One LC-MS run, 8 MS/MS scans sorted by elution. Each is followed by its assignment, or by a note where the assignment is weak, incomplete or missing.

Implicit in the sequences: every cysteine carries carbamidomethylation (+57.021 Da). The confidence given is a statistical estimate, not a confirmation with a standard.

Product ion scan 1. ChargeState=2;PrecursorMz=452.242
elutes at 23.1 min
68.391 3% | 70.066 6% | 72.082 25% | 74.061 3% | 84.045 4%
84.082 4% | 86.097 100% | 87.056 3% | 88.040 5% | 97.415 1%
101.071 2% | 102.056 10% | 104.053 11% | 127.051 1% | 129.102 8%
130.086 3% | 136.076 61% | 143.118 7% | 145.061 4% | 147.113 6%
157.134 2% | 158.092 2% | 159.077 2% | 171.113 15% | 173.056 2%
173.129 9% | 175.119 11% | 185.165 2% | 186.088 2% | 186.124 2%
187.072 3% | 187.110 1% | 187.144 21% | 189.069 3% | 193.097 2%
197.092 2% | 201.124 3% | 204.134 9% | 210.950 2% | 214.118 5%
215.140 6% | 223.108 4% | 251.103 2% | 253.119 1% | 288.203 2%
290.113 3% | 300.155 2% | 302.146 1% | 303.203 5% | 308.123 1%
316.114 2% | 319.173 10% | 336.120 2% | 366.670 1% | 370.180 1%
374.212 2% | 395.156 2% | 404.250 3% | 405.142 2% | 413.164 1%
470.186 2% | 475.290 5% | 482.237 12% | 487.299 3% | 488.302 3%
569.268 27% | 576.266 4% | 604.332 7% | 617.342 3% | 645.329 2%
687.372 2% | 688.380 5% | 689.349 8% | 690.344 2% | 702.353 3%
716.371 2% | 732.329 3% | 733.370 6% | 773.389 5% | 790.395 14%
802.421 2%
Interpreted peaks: 72.08 (V immonium), 74.06 (T immonium), 84.05 (E-H2O immonium), 84.08 (K-NH3 immonium), 86.10 (L/I immonium), 102.06 (E immonium), 129.10 (y1-H2O), 130.09 (y1-NH3), 143.12 (a2), 147.11 (y1), 171.11 (b2), 186.12 (y2-H2O), 187.11 (y2-NH3), 204.13 (y2), 300.16 (b3), 303.20 (y3), 316.11 (internal GQ[Deamidated]E), 404.25 (y4), 475.29 (y5), 604.33 (y6), 733.37 (y7), 790.40 (y8)
Peptide: LGQ[Deamidated]EATVGK [firm, 99%]
Formula: C38H66N10O15 | Source protein: ATP-citrate synthase (ACLY, P53396) | Precursor neutral mass: 902.469 Da

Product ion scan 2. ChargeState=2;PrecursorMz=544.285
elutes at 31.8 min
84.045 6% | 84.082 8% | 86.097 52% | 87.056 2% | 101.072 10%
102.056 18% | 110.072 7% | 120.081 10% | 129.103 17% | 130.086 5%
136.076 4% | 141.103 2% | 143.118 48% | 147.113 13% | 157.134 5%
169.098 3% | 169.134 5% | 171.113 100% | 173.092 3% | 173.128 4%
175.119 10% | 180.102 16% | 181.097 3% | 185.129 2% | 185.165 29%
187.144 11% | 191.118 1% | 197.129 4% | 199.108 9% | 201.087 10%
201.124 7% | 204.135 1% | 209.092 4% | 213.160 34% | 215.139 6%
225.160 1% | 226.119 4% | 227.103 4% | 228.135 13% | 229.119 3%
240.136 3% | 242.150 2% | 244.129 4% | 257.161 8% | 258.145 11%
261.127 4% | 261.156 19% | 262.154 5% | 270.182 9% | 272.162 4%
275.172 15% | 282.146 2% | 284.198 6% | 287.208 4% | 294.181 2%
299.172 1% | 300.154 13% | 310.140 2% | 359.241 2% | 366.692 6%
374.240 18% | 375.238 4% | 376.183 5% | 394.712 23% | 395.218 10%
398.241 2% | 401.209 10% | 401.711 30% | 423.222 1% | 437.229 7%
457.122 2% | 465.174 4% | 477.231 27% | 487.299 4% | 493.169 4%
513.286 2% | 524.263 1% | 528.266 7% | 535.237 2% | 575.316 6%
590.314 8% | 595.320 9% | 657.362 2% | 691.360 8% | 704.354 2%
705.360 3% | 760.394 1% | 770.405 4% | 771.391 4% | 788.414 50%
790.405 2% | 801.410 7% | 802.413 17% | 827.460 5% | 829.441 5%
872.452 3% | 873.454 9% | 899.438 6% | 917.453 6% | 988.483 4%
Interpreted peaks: 84.08 (K-NH3 immonium), 86.10 (L/I immonium), 87.06 (N immonium), 129.10 (y1-H2O), 130.09 (y1-NH3), 143.12 (a2), 147.11 (y1), 171.11 (b2), 173.09 (internal AQ[Deamidated]-CO), 181.10 (internal PT-H2O), 187.14 (internal TI-CO), 197.13 (internal TI-H2O), 199.11 (internal PT), 201.09 (internal AQ[Deamidated]), 215.14 (internal TI), 227.10 (internal Q[Deamidated]P), 244.13 (y2-NH3), 261.16 (y2), 272.16 (a3), 282.15 (b3-H2O), 300.15 (b3), 376.18 (y3), 394.71 (y7^2), 477.23 (y4), 528.27 (internal PTITD), 590.31 (y5), 691.36 (y6), 770.41 (y7-H2O), 771.39 (y7-NH3), 788.41 (y7), 917.45 (y8)
Peptide: VAQ[Deamidated]PTITDNK [firm, 99%]
Formula: C46H78N12O18 | Source protein: Filamin-A (FLNA, P21333) | Precursor neutral mass: 1086.555 Da

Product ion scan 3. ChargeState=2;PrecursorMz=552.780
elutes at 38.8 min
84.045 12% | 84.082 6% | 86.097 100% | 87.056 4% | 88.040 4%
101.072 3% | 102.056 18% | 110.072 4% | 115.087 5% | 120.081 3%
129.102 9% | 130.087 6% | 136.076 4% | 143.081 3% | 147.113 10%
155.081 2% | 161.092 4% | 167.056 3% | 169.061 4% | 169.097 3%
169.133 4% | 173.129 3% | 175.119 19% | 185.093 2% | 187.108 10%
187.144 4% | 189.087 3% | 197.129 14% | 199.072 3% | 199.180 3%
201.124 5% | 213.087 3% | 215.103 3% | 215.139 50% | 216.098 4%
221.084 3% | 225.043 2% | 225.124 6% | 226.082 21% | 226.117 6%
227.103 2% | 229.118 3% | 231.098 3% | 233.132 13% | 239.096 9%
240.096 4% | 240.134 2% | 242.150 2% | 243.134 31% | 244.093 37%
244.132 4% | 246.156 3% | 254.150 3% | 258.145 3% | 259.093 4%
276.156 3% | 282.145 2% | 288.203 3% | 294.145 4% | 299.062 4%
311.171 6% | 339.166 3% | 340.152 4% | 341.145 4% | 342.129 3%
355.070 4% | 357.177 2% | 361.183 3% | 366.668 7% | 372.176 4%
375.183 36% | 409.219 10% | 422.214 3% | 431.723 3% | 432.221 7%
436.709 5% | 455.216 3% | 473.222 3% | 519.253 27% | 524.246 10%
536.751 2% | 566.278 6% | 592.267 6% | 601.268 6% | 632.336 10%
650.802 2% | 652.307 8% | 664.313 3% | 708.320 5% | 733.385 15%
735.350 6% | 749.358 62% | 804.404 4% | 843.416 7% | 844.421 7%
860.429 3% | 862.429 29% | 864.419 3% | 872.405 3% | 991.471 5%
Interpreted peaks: 84.05 (E-H2O immonium), 86.10 (L/I immonium), 88.04 (D immonium), 102.06 (E immonium), 175.12 (y1), 215.14 (a2), 225.12 (b2-H2O), 243.13 (b2), 361.18 (y3), 372.18 (b3), 432.22 (y4), 455.22 (b4-H2O), 473.22 (b4), 519.25 (y5), 632.34 (y6), 733.39 (y7), 844.42 (y8-H2O), 862.43 (y8), 991.47 (y9)
Peptide: LQ[Deamidated]ETLSAADR [firm, 99%]
Formula: C45H77N13O19 | Source protein: DNA-dependent protein kinase catalytic subunit (PRKDC, P78527) | Precursor neutral mass: 1103.545 Da

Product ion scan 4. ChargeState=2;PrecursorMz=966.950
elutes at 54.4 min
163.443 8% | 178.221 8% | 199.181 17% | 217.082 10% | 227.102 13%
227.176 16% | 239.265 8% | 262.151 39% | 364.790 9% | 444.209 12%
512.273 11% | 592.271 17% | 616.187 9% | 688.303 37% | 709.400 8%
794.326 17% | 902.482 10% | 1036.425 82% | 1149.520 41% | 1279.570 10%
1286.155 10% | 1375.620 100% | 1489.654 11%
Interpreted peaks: 199.18 (a2), 217.08 (internal DT), 227.10 (internal PE), 227.18 (b2), 262.15 (y2), 444.21 (internal LDTN), 592.27 (y5), 688.30 (y12^2), 794.33 (y7), 1036.43 (y9), 1149.52 (y10), 1375.62 (y12), 1489.65 (y13)
Peptide: LLDTNPEINQSDSQDSR selected as M+1 [good, 90%]
Formula: C77H126N24O34 | Source protein: E3 ubiquitin-protein ligase TRIP12 (TRIP12, Q14669) | Precursor neutral mass: 1931.885 Da (M+1 peak)

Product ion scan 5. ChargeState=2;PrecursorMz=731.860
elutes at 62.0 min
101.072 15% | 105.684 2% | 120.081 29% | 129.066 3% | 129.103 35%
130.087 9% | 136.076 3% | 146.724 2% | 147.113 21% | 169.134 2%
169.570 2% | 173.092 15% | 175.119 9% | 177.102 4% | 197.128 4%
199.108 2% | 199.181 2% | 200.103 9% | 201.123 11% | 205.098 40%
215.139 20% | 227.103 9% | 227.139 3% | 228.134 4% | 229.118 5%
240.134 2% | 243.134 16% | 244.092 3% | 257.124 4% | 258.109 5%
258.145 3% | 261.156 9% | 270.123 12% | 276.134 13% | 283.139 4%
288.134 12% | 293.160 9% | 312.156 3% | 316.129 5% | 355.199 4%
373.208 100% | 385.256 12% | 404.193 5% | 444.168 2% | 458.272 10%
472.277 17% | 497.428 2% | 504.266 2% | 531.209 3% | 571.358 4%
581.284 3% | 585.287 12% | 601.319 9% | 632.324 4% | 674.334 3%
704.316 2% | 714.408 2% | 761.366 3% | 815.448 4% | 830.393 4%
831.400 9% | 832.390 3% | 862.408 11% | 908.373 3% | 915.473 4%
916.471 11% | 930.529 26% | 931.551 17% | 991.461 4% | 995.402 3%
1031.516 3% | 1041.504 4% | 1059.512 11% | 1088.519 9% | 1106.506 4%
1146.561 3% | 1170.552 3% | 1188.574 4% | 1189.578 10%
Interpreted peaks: 101.07 (Q immonium), 120.08 (F immonium), 129.07 (internal GA), 129.10 (y1-H2O), 130.09 (y1-NH3), 147.11 (y1), 169.13 (internal VP-CO), 177.10 (a2), 197.13 (internal VP), 199.11 (internal PE-CO), 200.10 (internal AQ), 201.12 (internal EV-CO), 205.10 (b2), 215.14 (internal TI), 227.10 (internal PE), 229.12 (internal EV), 243.13 (internal IE), 257.12 (internal GAQ), 258.11 (internal QQ[Deamidated]), 258.15 (y2-H2O), 276.13 (b3), 355.20 (y3-H2O), 373.21 (y3), 404.19 (b4), 472.28 (y4), 585.29 (y10-H2O^2), 601.32 (y5), 714.41 (y6), 815.45 (y7), 1041.50 (y9-H2O), 1059.51 (y9)
Peptide: FGAQQ[Deamidated]DTIEVPEK [firm, 99%]
Formula: C64H99N15O24 | Source protein: DNA replication licensing factor MCM2 (MCM2, P49736) | Precursor neutral mass: 1461.705 Da

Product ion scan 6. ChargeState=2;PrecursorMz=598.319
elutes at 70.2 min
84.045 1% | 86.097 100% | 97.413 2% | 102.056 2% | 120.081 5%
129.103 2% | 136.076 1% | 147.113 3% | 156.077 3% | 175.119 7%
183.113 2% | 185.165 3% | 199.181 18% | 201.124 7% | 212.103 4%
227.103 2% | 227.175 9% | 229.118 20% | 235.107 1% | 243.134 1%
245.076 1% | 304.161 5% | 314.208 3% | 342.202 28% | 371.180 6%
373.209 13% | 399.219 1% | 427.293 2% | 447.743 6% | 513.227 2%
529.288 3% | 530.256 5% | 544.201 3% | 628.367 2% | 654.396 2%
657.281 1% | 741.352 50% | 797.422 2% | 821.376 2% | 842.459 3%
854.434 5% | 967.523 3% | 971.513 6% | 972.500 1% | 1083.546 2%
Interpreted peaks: 84.05 (E-H2O immonium), 86.10 (L/I immonium), 102.06 (E immonium), 175.12 (y1), 199.18 (internal II-CO), 201.12 (a2), 212.10 (internal PN), 227.10 (internal PQ[Deamidated]), 227.18 (internal II), 229.12 (b2), 304.16 (y2), 314.21 (a3), 342.20 (b3), 371.18 (y6^2), 513.23 (y4-NH3), 530.26 (y4), 741.35 (y6), 854.43 (y7), 967.52 (y8)
Peptide: IDIIPNPQ[Deamidated]ER [firm, 98%]
Formula: C52H86N14O18 | Precursor neutral mass: 1194.623 Da

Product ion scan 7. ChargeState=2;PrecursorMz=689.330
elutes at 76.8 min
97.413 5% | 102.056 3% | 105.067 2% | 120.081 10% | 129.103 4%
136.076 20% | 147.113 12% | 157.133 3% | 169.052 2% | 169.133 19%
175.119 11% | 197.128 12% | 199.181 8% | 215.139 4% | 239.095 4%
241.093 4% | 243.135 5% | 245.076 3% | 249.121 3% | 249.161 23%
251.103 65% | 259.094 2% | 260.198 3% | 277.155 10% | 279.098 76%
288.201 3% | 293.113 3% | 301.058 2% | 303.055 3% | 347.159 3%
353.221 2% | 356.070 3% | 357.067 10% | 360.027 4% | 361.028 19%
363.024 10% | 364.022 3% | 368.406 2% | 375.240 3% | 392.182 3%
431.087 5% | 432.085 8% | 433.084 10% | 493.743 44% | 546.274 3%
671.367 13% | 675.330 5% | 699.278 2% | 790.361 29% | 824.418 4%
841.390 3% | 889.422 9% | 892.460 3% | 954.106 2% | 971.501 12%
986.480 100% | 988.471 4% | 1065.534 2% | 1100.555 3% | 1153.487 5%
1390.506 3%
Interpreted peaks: 102.06 (E immonium), 136.08 (Y immonium), 169.13 (internal PV-CO), 175.12 (y1), 197.13 (internal PV), 215.14 (internal EL-CO), 243.14 (internal EL), 245.08 (internal DQ[Deamidated]), 249.16 (internal YI-CO), 251.10 (a2), 259.09 (internal Q[Deamidated]E), 277.16 (internal YI), 279.10 (b2), 288.20 (y2), 392.18 (b3), 493.74 (y8^2), 675.33 (y5), 699.28 (internal PVDQ[Deamidated]EE), 790.36 (y6), 889.42 (y7), 986.48 (y8)
Peptide: DYIPVDQ[Deamidated]EELR [firm, 99%]
Formula: C60H92N14O23 | Source protein: Cytoplasmic dynein 1 heavy chain 1 (DYNC1H1, Q14204) | Precursor neutral mass: 1376.645 Da

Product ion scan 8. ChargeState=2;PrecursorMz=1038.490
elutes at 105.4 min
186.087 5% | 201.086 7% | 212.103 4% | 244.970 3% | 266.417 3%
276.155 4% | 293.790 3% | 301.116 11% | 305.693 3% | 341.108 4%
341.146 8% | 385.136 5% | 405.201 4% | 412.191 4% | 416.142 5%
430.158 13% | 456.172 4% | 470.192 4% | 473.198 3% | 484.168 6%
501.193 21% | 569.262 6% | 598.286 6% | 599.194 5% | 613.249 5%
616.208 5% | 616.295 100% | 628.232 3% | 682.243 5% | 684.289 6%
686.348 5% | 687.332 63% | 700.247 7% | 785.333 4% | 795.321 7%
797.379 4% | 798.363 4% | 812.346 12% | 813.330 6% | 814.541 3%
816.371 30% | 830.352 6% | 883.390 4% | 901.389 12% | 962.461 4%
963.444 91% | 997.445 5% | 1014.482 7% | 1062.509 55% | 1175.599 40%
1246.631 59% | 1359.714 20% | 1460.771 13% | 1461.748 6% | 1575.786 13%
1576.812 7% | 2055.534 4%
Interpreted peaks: 186.09 (internal NA), 201.09 (b2), 212.10 (internal PN), 276.16 (y2), 301.12 (internal DNA), 341.15 (internal PNQ[Deamidated]), 405.20 (y3), 416.14 (internal DNAD), 430.16 (b4), 470.19 (internal PNQ[Deamidated]E), 473.20 (a5), 484.17 (b5-NH3), 501.19 (b5), 598.29 (y5-H2O), 599.19 (b6-NH3), 616.30 (y5), 687.33 (y6), 700.25 (b7-NH3), 798.36 (y7-H2O), 812.35 (b8-H2O), 813.33 (b8-NH3), 816.37 (y7), 830.35 (b8), 883.39 (b9-H2O), 901.39 (b9), 963.44 (y8), 997.45 (b10-NH3), 1014.48 (b10), 1062.51 (y9), 1175.60 (y10), 1246.63 (y11), 1359.71 (y12), 1460.77 (y13), 1575.79 (y14)
Peptide: AEDNADTLALVFEAPNQ[Deamidated]EK [fair, 80%]; AEDNADTLALVFEAPN[Deamidated]QEK [speculative, 15%]
The site of the modification is ambiguous.
Source protein: Proliferating cell nuclear antigen (PCNA, P12004) | Precursor neutral mass: 2074.965 Da

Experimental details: The material is from Homo sapiens. Proteolytic enzyme: trypsin. For these spectra the fragmentation method was HCD.